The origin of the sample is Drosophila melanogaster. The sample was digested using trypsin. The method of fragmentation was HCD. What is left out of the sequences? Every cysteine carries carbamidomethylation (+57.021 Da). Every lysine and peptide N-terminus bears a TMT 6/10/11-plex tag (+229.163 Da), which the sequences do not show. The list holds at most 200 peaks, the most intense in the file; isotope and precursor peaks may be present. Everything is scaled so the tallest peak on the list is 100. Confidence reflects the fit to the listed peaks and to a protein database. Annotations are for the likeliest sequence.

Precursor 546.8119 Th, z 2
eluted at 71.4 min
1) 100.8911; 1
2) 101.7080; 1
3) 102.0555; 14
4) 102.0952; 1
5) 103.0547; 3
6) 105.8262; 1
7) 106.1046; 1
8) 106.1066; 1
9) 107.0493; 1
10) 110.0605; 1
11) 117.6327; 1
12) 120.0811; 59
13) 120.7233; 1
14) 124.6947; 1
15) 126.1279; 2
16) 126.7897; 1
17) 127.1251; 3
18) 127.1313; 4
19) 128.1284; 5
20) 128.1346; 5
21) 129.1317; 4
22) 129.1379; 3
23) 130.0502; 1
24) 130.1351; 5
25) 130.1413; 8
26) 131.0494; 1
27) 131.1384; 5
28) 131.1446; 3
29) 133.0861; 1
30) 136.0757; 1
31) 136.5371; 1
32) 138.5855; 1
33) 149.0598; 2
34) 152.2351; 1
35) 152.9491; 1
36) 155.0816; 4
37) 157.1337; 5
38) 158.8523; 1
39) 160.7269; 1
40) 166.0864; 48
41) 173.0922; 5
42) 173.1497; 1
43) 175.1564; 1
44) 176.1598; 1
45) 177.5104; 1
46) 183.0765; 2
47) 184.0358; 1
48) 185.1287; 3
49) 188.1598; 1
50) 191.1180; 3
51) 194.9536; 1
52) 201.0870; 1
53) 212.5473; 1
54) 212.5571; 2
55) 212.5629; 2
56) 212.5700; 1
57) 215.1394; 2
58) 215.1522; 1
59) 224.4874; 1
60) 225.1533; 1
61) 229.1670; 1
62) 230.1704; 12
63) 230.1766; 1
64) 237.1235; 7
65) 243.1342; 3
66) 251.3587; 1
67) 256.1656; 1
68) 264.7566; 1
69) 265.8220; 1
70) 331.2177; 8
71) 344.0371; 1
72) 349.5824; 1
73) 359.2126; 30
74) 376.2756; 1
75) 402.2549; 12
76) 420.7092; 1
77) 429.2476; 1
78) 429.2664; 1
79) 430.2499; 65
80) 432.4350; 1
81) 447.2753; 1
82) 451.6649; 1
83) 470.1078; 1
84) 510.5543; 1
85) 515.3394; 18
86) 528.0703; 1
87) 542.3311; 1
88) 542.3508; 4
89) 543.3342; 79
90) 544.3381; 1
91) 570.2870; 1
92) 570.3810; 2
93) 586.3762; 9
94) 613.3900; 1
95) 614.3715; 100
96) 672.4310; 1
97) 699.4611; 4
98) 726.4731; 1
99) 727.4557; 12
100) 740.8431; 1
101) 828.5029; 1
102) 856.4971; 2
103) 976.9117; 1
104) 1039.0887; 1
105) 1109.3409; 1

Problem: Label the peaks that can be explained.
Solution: 166.0864 (y1), 237.1235 (y2), 359.2126 (b1), 430.2499 (b2), 543.3342 (b3), 614.3715 (b4), 727.4557 (b5), 856.4971 (b6), 331.2177 (a1), 402.2549 (a2), 515.3394 (a3), 586.3762 (a4), 699.4611 (a5), 828.5029 (a6), 157.1337 (int AI-CO), 173.0922 (int EA-CO), 183.0765 (int EA-H2O), 185.1287 (int AI), 201.0870 (int EA), 215.1394 (int IE-CO), 243.1342 (int IE), 256.1656 (int AIA), 102.0555 (imm E), 120.0811 (imm F), 230.1704 (tag ion), 126.1279 (reporter), 127.1251 (reporter), 127.1313 (reporter), 128.1284 (reporter), 128.1346 (reporter), 129.1317 (reporter), 129.1379 (reporter), 130.1351 (reporter), 130.1413 (reporter), 131.1384 (reporter), 131.1446 (reporter), 544.3381 (b3 isotope)

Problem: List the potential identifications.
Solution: {"EAIAIEAF": "very high"}